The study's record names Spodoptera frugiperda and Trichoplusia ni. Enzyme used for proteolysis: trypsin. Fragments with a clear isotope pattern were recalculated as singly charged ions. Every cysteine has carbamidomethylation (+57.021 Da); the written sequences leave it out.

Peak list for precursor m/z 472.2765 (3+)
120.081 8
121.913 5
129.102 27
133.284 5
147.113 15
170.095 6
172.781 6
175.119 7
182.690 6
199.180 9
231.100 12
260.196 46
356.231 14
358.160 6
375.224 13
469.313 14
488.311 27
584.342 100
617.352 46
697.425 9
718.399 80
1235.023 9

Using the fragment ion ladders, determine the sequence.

The precursor ion (m/z 472.2765, charge 3+) has a neutral mass of 1413.808 Da.

The y ions, taken from the C-terminus, build up from water plus a proton (19.018):
y1 147.113: +128.095 = K
y2 260.196: +113.083 = L/I
y3 375.224: +115.028 = D
y4 488.311: +113.087 = L/I
y5 617.352: +129.041 = E
y6 718.399: +101.047 = T
Subtracting the last y ion from MH+: 696.42 = an unread stretch

b ladder, starting at 1.007 for a proton, read from the N-terminus:
b 356.231: +355.224 = an unread stretch
b 469.313: +113.082 = L/I
b 584.342: +115.029 = D
b 697.425: +113.083 = L/I

Sequence with mass gaps: <355.224>LDLTELDLK. Mass does not tell L from I, so L stands for either.

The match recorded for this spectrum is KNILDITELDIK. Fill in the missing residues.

KNI accounts for the 355.224 gap (calc. 355.222).
Its calculated mass is 1413.808 Da, and the precursor gives 1413.808.

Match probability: 0.99
Peaks accounted for: 584.342 = b5 | 718.399 = y6 | 260.196 = y2 | 617.352 = y5 | 488.311 = y4 | 129.102 = y1-H2O | 147.113 = y1 | 469.313 = b4 | 356.231 = b3 | 375.224 = y3 | 231.100 = int TE | 697.425 = b6 | 358.160 = int ELD